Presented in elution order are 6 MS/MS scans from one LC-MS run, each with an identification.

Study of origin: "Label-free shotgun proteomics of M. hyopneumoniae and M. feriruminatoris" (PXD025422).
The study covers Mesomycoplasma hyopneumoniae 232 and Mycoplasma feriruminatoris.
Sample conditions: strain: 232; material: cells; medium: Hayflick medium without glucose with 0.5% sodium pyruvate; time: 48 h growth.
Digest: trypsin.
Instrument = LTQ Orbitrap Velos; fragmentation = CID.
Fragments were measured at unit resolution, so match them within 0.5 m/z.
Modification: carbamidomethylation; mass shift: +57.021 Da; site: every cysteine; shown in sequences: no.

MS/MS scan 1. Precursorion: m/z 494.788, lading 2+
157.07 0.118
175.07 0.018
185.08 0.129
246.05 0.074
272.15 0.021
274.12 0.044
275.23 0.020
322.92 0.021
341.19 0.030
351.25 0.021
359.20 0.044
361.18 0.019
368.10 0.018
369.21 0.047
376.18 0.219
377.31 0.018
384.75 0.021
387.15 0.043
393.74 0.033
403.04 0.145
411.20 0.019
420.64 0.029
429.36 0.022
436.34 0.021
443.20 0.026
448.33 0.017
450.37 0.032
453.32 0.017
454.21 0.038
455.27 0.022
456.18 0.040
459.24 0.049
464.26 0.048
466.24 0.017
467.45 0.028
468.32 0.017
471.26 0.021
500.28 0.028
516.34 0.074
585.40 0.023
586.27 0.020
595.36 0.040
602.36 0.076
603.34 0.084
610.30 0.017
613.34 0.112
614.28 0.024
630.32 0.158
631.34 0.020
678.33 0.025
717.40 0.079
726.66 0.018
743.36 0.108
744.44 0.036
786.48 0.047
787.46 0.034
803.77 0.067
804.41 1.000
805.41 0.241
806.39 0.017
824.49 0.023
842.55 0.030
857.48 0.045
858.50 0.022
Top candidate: AISDLLTQK
Est. probability: 0.95
PTMs: none | Theoretical neutral mass: 987.5601 Da | Matched intensity: 62% | Protein's organism: Mesomycoplasma hyopneumoniae
Peaks accounted for:
157.07 0.118 a2
175.07 0.018 unassigned
185.08 0.129 b2
246.05 0.074 unassigned
272.15 0.021 b3
274.12 0.044 unassigned
275.23 0.020 unassigned
322.92 0.021 unassigned
341.19 0.030 unassigned
351.25 0.021 unassigned
359.20 0.044 unassigned
361.18 0.019 unassigned
368.10 0.018 unassigned
369.21 0.047 b4-H2O
376.18 0.219 y3
377.31 0.018 y3 isotope
384.75 0.021 unassigned
387.15 0.043 b4
393.74 0.033 unassigned
403.04 0.145 y7(2+)
411.20 0.019 unassigned
420.64 0.029 unassigned
429.36 0.022 unassigned
436.34 0.021 unassigned
443.20 0.026 unassigned
448.33 0.017 unassigned
450.37 0.032 unassigned
453.32 0.017 unassigned
454.21 0.038 unassigned
455.27 0.022 unassigned
456.18 0.040 unassigned
459.24 0.049 y8(2+)
464.26 0.048 unassigned
466.24 0.017 unassigned
467.45 0.028 unassigned
468.32 0.017 unassigned
471.26 0.021 y4-H2O
500.28 0.028 b5
516.34 0.074 unassigned
585.40 0.023 unassigned
586.27 0.020 unassigned
595.36 0.040 b6-H2O
602.36 0.076 y5
603.34 0.084 unassigned
610.30 0.017 unassigned
613.34 0.112 b6
614.28 0.024 b6 isotope
630.32 0.158 unassigned
631.34 0.020 unassigned
678.33 0.025 unassigned
717.40 0.079 y6
726.66 0.018 unassigned
743.36 0.108 unassigned
744.44 0.036 unassigned
786.48 0.047 y7-H2O
787.46 0.034 unassigned
803.77 0.067 unassigned
804.41 1.000 y7
805.41 0.241 y7 isotope
806.39 0.017 unassigned
824.49 0.023 b8-H2O
842.55 0.030 b8
857.48 0.045 unassigned
858.50 0.022 unassigned

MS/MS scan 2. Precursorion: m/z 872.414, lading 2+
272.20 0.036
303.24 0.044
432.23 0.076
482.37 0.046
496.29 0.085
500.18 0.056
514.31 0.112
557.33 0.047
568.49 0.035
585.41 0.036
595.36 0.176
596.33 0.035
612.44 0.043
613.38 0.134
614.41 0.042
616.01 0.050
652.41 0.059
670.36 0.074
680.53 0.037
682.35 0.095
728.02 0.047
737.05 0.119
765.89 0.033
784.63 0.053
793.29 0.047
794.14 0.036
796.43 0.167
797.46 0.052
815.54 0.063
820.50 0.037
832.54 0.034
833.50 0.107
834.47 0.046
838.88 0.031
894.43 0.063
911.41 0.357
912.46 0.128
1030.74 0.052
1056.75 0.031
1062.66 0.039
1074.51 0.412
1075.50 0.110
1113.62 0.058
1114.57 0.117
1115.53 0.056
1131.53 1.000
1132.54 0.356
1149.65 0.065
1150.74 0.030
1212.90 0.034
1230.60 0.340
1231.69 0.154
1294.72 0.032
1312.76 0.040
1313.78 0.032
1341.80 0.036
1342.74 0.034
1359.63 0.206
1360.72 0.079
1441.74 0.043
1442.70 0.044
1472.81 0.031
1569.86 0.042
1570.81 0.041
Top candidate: SAIIEVGYDNSYEQR
Est. probability: 0.99
PTMs: none | Theoretical neutral mass: 1742.8111 Da | Matched intensity: 88% | Protein's organism: Mesomycoplasma hyopneumoniae
Peaks accounted for:
272.20 0.036 b3
303.24 0.044 y2
432.23 0.076 y3
482.37 0.046 unassigned
496.29 0.085 b5-H2O
500.18 0.056 unassigned
514.31 0.112 b5
557.33 0.047 unassigned
568.49 0.035 unassigned
585.41 0.036 a6
595.36 0.176 y4 or b6-H2O
596.33 0.035 unassigned
612.44 0.043 unassigned
613.38 0.134 b6
614.41 0.042 b6 isotope
616.01 0.050 y10(2+)
652.41 0.059 b7-H2O
670.36 0.074 b7
680.53 0.037 y11(2+)
682.35 0.095 y5
728.02 0.047 unassigned
737.05 0.119 y12(2+)
765.89 0.033 unassigned
784.63 0.053 unassigned
793.29 0.047 unassigned
794.14 0.036 unassigned
796.43 0.167 y6
797.46 0.052 y6 isotope
815.54 0.063 b8-H2O
820.50 0.037 unassigned
832.54 0.034 unassigned
833.50 0.107 b8
834.47 0.046 b8 isotope
838.88 0.031 unassigned
894.43 0.063 y7-NH3
911.41 0.357 y7
912.46 0.128 y7 isotope
1030.74 0.052 unassigned
1056.75 0.031 unassigned
1062.66 0.039 b10
1074.51 0.412 y8
1075.50 0.110 y8 isotope
1113.62 0.058 y9-H2O
1114.57 0.117 y9-NH3
1115.53 0.056 y9-NH3 isotope
1131.53 1.000 y9
1132.54 0.356 y9 isotope
1149.65 0.065 b11
1150.74 0.030 b11 isotope
1212.90 0.034 unassigned
1230.60 0.340 y10
1231.69 0.154 y10 isotope
1294.72 0.032 b12-H2O
1312.76 0.040 b12
1313.78 0.032 b12 isotope
1341.80 0.036 unassigned
1342.74 0.034 unassigned
1359.63 0.206 y11
1360.72 0.079 y11 isotope
1441.74 0.043 b13
1442.70 0.044 b13 isotope
1472.81 0.031 y12
1569.86 0.042 b14
1570.81 0.041 b14 isotope

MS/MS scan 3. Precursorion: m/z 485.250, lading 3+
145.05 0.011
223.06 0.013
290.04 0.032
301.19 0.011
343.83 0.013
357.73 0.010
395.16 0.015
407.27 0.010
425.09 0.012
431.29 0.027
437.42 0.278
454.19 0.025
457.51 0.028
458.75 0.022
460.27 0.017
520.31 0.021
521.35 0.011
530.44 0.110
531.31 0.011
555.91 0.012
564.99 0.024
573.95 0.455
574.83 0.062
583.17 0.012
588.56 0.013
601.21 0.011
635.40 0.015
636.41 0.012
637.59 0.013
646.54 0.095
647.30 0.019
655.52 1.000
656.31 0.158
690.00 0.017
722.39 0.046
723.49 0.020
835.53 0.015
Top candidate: GSYSSHLSDLFIK
Est. probability: 0.99
PTMs: none | Theoretical neutral mass: 1452.7249 Da | Matched intensity: 79% | Protein's organism: Mesomycoplasma hyopneumoniae
Peaks accounted for:
145.05 0.011 unassigned
223.06 0.013 unassigned
290.04 0.032 b3-H2O
301.19 0.011 unassigned
343.83 0.013 unassigned
357.73 0.010 unassigned
395.16 0.015 unassigned
407.27 0.010 unassigned
425.09 0.012 unassigned
431.29 0.027 unassigned
437.42 0.278 y11(3+)
454.19 0.025 a5
457.51 0.028 unassigned
458.75 0.022 unassigned
460.27 0.017 unassigned
520.31 0.021 y4
521.35 0.011 unassigned
530.44 0.110 y9(2+)
531.31 0.011 unassigned
555.91 0.012 unassigned
564.99 0.024 y10-H2O(2+)
573.95 0.455 y10(2+)
574.83 0.062 unassigned
583.17 0.012 unassigned
588.56 0.013 unassigned
601.21 0.011 unassigned
635.40 0.015 unassigned
636.41 0.012 unassigned
637.59 0.013 unassigned
646.54 0.095 y11-H2O(2+)
647.30 0.019 unassigned
655.52 1.000 y11(2+)
656.31 0.158 unassigned
690.00 0.017 unassigned
722.39 0.046 y6
723.49 0.020 y6 isotope
835.53 0.015 y7

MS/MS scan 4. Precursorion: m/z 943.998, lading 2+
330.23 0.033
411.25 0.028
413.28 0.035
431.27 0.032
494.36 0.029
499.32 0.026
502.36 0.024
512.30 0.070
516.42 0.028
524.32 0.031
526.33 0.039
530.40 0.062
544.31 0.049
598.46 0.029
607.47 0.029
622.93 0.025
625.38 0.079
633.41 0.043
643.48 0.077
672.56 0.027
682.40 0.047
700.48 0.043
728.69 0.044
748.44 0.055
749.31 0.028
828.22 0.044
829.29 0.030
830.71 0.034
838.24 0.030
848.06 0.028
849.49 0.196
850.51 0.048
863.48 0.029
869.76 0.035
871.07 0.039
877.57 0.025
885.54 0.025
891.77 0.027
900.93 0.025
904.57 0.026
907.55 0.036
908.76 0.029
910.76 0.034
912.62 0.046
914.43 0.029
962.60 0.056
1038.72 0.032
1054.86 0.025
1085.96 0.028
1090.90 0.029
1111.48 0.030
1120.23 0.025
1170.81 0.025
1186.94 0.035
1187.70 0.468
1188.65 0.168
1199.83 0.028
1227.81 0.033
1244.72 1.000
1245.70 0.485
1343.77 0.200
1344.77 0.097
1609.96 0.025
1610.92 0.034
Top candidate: ITSELVGPQITDQNIMK
Est. probability: 0.99
PTMs: none | Theoretical neutral mass: 1885.9819 Da | Matched intensity: 73% | Protein's organism: Mesomycoplasma hyopneumoniae
Peaks accounted for:
330.23 0.033 unassigned
411.25 0.028 unassigned
413.28 0.035 b4-H2O
431.27 0.032 b4
494.36 0.029 unassigned
499.32 0.026 unassigned
502.36 0.024 unassigned
512.30 0.070 unassigned
516.42 0.028 a5
524.32 0.031 unassigned
526.33 0.039 b5-H2O
530.40 0.062 unassigned
544.31 0.049 b5
598.46 0.029 unassigned
607.47 0.029 unassigned
622.93 0.025 y11(2+)
625.38 0.079 b6-H2O
633.41 0.043 y5
643.48 0.077 b6
672.56 0.027 unassigned
682.40 0.047 b7-H2O
700.48 0.043 b7
728.69 0.044 unassigned
748.44 0.055 y6
749.31 0.028 y6 isotope
828.22 0.044 unassigned
829.29 0.030 unassigned
830.71 0.034 unassigned
838.24 0.030 unassigned
848.06 0.028 unassigned
849.49 0.196 y7
850.51 0.048 y7 isotope
863.48 0.029 unassigned
869.76 0.035 unassigned
871.07 0.039 unassigned
877.57 0.025 unassigned
885.54 0.025 unassigned
891.77 0.027 unassigned
900.93 0.025 unassigned
904.57 0.026 unassigned
907.55 0.036 b9-H2O
908.76 0.029 unassigned
910.76 0.034 unassigned
912.62 0.046 unassigned
914.43 0.029 unassigned
962.60 0.056 y8
1038.72 0.032 b10
1054.86 0.025 unassigned
1085.96 0.028 unassigned
1090.90 0.029 unassigned
1111.48 0.030 unassigned
1120.23 0.025 unassigned
1170.81 0.025 unassigned
1186.94 0.035 unassigned
1187.70 0.468 y10
1188.65 0.168 y10 isotope
1199.83 0.028 unassigned
1227.81 0.033 unassigned
1244.72 1.000 y11
1245.70 0.485 y11 isotope
1343.77 0.200 y12
1344.77 0.097 y12 isotope
1609.96 0.025 b15
1610.92 0.034 unassigned

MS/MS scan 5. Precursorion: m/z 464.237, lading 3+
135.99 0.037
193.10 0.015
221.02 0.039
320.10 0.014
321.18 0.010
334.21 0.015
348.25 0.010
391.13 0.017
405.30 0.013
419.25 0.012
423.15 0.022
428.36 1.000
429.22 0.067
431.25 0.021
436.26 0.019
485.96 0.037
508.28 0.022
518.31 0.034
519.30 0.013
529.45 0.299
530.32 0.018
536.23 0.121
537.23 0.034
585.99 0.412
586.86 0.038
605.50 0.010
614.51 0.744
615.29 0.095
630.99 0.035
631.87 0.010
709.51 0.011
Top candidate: YGISDIREFYK
Est. probability: 0.99
PTMs: none | Theoretical neutral mass: 1389.6929 Da | Matched intensity: 84% | Protein's organism: Mesomycoplasma hyopneumoniae
Peaks accounted for:
135.99 0.037 unassigned
193.10 0.015 unassigned
221.02 0.039 b2
320.10 0.014 unassigned
321.18 0.010 unassigned
334.21 0.015 unassigned
348.25 0.010 unassigned
391.13 0.017 unassigned
405.30 0.013 unassigned
419.25 0.012 unassigned
423.15 0.022 unassigned
428.36 1.000 y6(2+)
429.22 0.067 unassigned
431.25 0.021 unassigned
436.26 0.019 unassigned
485.96 0.037 y7(2+)
508.28 0.022 unassigned
518.31 0.034 b5-H2O
519.30 0.013 b5-H2O isotope
529.45 0.299 y8(2+)
530.32 0.018 unassigned
536.23 0.121 b5
537.23 0.034 b5 isotope
585.99 0.412 y9(2+)
586.86 0.038 unassigned
605.50 0.010 unassigned
614.51 0.744 y10(2+)
615.29 0.095 unassigned
630.99 0.035 unassigned
631.87 0.010 unassigned
709.51 0.011 unassigned

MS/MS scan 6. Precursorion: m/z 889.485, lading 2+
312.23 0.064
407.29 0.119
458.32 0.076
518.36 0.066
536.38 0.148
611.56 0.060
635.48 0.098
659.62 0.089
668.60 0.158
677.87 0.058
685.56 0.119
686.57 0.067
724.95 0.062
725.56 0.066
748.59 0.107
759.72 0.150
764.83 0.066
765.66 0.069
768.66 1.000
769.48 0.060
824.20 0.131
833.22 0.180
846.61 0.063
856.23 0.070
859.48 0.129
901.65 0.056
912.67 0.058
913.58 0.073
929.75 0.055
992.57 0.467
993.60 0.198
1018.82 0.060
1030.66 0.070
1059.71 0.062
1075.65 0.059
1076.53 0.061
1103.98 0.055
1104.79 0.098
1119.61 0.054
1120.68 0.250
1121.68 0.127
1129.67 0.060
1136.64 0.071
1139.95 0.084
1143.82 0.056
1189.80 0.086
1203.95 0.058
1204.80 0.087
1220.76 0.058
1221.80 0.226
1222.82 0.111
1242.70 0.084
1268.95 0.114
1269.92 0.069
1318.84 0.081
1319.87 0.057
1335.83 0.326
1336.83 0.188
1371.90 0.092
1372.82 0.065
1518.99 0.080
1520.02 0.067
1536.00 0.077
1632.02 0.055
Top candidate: IESINTKDELVEFLK
Est. probability: 0.99
PTMs: none | Theoretical neutral mass: 1776.9509 Da | Matched intensity: 70% | Protein's organism: Mesomycoplasma hyopneumoniae
Peaks accounted for:
312.23 0.064 b3-H2O
407.29 0.119 y3
458.32 0.076 unassigned
518.36 0.066 y4-H2O
536.38 0.148 y4
611.56 0.060 y10(2+)
635.48 0.098 y5
659.62 0.089 y11-H2O(2+)
668.60 0.158 y11(2+)
677.87 0.058 unassigned
685.56 0.119 unassigned
686.57 0.067 unassigned
724.95 0.062 y12(2+)
725.56 0.066 unassigned
748.59 0.107 y6
759.72 0.150 unassigned
764.83 0.066 unassigned
765.66 0.069 unassigned
768.66 1.000 y13(2+)
769.48 0.060 unassigned
824.20 0.131 y14-H2O(2+)
833.22 0.180 y14(2+)
846.61 0.063 unassigned
856.23 0.070 unassigned
859.48 0.129 y7-H2O
901.65 0.056 b8
912.67 0.058 unassigned
913.58 0.073 unassigned
929.75 0.055 unassigned
992.57 0.467 y8
993.60 0.198 y8 isotope
1018.82 0.060 unassigned
1030.66 0.070 b9
1059.71 0.062 unassigned
1075.65 0.059 unassigned
1076.53 0.061 unassigned
1103.98 0.055 unassigned
1104.79 0.098 unassigned
1119.61 0.054 unassigned
1120.68 0.250 y9
1121.68 0.127 y9 isotope
1129.67 0.060 unassigned
1136.64 0.071 unassigned
1139.95 0.084 unassigned
1143.82 0.056 b10
1189.80 0.086 unassigned
1203.95 0.058 unassigned
1204.80 0.087 y10-NH3
1220.76 0.058 unassigned
1221.80 0.226 y10
1222.82 0.111 y10 isotope
1242.70 0.084 b11
1268.95 0.114 unassigned
1269.92 0.069 unassigned
1318.84 0.081 y11-NH3
1319.87 0.057 y11-NH3 isotope
1335.83 0.326 y11
1336.83 0.188 y11 isotope
1371.90 0.092 b12
1372.82 0.065 b12 isotope
1518.99 0.080 b13 or y13-NH3
1520.02 0.067 unassigned
1536.00 0.077 y13
1632.02 0.055 b14